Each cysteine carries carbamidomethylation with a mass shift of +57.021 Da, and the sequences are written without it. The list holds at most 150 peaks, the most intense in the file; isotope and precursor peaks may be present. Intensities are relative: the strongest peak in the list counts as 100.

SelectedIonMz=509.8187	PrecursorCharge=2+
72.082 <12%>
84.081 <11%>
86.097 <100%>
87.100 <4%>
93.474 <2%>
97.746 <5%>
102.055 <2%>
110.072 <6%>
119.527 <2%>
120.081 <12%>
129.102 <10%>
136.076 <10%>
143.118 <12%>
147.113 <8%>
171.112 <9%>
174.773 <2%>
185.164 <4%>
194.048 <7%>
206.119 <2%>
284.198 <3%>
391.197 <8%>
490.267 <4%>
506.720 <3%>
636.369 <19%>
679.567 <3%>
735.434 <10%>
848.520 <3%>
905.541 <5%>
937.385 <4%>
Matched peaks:
mz,ion
72.08,imm(V)
84.08,imm(K-NH3)
86.10,imm(L/I)
87.10,imm(L/I) M+1
129.10,y1-H2O
136.08,imm(Y)
143.12,a2
147.11,y1
171.11,b2
284.20,b3
391.20,int. VYQ
490.27,int. VYQV
636.37,y5
735.43,y6
848.52,y7
905.54,y8
Top hit: LGLVYQVVK
Confidence: 99%
Also possible: none close
PTMs: none; Molecular formula: C49H83N11O12; Share of listed intensity explained: 80%; Bond coverage: 5 of 8; From protein: Iron complex outermembrane recepter protein (SAMN05444388_10524, A0A1M5NJI6); Location: 546-554; Precursor neutral mass: 1017.623 Da; Order not fixed by the main ion series: Y5-V8

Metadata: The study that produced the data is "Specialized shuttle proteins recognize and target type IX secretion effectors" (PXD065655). This one is from Flavobacterium johnsoniae. The sample: strain: CJ1827 (streptomycin-resistant derivative of ATCC 17061); material: cell lysate; medium: Casitone Yeast Extract (CYE); extract: anti-GFP co-immunoprecipitation after DSSO cross-linking. Proteins were digested with trypsin. Instrument | Q Exactive Plus. The peak lists were processed by MaxQuant, which moves fragments of known charge to their 1+ m/z.